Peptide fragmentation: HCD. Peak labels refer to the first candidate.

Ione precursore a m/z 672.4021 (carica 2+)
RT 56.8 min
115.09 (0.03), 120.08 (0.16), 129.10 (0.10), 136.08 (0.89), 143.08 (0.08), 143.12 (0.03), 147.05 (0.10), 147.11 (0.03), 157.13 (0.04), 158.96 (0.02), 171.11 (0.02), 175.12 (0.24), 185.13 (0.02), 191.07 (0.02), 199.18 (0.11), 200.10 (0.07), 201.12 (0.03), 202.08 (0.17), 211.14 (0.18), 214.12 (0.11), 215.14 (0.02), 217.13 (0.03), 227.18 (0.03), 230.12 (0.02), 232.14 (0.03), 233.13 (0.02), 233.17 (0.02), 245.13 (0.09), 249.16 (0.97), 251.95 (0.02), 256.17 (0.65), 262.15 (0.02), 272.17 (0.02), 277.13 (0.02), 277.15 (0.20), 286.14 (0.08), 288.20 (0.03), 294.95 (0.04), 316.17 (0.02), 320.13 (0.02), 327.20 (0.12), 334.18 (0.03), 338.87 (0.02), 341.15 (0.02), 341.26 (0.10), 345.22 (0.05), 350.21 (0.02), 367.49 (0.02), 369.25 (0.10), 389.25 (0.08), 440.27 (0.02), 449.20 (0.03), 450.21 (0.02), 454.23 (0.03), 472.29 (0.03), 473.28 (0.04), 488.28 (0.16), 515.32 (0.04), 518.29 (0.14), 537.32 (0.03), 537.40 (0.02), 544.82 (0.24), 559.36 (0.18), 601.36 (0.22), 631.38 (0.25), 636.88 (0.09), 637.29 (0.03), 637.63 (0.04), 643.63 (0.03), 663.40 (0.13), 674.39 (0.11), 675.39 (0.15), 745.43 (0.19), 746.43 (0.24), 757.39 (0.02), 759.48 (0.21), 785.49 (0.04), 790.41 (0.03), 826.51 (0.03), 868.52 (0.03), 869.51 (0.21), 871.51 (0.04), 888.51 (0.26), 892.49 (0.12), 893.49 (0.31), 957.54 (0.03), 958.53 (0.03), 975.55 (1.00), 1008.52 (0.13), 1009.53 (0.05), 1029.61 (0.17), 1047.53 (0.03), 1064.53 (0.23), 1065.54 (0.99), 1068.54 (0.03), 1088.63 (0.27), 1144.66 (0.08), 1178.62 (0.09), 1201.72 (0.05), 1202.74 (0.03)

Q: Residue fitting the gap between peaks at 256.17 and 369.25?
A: The gap amounts to 113.08; the matching residue is leucine or isoleucine (L/I) at residue mass 113.08.

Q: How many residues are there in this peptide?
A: Number of residues: 12.

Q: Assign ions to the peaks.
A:
- 115.09: a2
- 143.08: b2
- 175.12: y1
- 256.17: b3
- 288.20: y2
- 341.26: a4
- 369.25: b4
- 389.25: y3
- 488.28: y8^2
- 518.29: y4
- 544.82: y9^2
- 601.36: y10^2
- 631.38: y5
- 636.88: y11^2
- 663.40: precursor-H2O^2
- 759.48: y6
- 826.51: b8
- 888.51: y7
- 957.54: y8-H2O
- 958.53: y8-NH3
- 975.55: y8
- 1088.63: y9
- 1201.72: y10

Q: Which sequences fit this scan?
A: AALISEKLETLR - 0.99

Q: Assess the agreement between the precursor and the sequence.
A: The deviation from the calculated m/z of 672.3983 is +5.7 ppm.

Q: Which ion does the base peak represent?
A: What appears at m/z 975.55 is y8, namely the last 8 residues (SEKLETLR), charge 1+.

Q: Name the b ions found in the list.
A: b2, b3, b4 and b8.